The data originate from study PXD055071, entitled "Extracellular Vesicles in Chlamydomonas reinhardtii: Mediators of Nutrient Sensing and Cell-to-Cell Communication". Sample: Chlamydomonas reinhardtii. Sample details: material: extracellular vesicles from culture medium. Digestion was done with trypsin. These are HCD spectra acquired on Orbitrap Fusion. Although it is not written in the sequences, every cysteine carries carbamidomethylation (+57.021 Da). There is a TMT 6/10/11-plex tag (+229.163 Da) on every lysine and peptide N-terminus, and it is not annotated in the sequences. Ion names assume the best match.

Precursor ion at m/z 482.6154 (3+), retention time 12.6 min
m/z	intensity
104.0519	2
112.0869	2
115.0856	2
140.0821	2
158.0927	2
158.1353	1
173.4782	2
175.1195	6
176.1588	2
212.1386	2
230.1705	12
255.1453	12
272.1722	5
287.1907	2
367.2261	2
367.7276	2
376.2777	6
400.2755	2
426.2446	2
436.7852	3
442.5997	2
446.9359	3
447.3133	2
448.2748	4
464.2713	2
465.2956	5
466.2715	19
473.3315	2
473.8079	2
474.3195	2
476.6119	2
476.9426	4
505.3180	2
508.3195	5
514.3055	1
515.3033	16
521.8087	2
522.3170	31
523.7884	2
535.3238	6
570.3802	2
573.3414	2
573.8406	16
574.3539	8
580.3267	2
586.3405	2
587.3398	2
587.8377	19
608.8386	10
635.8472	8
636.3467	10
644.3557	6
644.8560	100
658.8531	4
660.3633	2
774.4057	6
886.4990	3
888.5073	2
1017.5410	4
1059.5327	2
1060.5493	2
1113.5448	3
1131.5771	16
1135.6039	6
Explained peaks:
| m/z | ion |
|---|---|
| 175.1195 | y1 +R |
| 272.1722 | y2 +P |
| 466.2715 | y6^2 |
| 523.7884 | y7^2 +D |
| 580.3267 | y8^2 +L |
| 287.1907 | b1 +G |
| 400.2755 | b2 +L |
| 515.3033 | b3 +D |
| 436.7852 | b4^2 +K |
| 465.2956 | b5^2 +G |
| 522.3170 | b6^2 +N |
| 587.8377 | b7^2 +M |
| 158.0927 | y1-NH3 |
| 255.1453 | y2-NH3 |
| 476.6119 | p-H2O^3 |
| 476.9426 | p-NH3^3 |
| 644.3557 | DKGN internal |
| 104.0519 | M immonium |
| 112.0869 | R-NH3 immonium |
| 230.1705 | tag ion |
Match: GLDKGNMPR (99%)
PTMs: only the fixed ones
Calculated mass: 1444.8226 Da
Precursor error: +1.2 ppm
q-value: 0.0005